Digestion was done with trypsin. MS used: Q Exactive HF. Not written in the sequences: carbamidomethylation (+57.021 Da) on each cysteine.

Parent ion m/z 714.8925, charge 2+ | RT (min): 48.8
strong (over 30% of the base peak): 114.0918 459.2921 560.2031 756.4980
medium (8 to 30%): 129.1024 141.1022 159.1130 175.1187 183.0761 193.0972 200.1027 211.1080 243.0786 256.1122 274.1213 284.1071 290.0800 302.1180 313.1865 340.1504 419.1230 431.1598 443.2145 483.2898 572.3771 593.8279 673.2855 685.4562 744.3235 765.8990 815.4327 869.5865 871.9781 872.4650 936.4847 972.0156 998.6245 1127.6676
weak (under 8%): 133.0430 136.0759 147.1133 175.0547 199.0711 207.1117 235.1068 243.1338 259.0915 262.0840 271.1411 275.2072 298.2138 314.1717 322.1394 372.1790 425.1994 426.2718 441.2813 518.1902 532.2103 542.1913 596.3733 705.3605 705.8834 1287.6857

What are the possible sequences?
[Acetyl]-VCEEIAIIPSKK
Confidence in the match: 90%

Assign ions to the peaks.
114.0918 a1 | 129.1024 y1-H2O | 133.0430 immonium C(cam) | 147.1133 y1 | 243.1338 internal EI | 259.0915 internal EE | 262.0840 internal CE-CO | 274.1213 a2 | 275.2072 y2 | 284.1071 b2-H2O | 290.0800 internal CE | 298.2138 internal IAI | 302.1180 b2 | 313.1865 internal PSK | 314.1717 internal EIA | 372.1790 internal EEI | 419.1230 internal CEE | 426.2718 internal IPSK | 431.1598 b3 | 441.2813 y4-H2O | 443.2145 internal EEIA | 459.2921 y4 | 532.2103 a4 | 542.1913 b4-H2O | 560.2031 b4 | 572.3771 y5 | 673.2855 b5 | 685.4562 y6 | 705.8834 precursor-H2O^2 | 744.3235 b6 | 756.4980 y7 | 869.5865 y8 | 998.6245 y9 | 1127.6676 y10

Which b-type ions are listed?
b2, b3, b4, b5 and b6.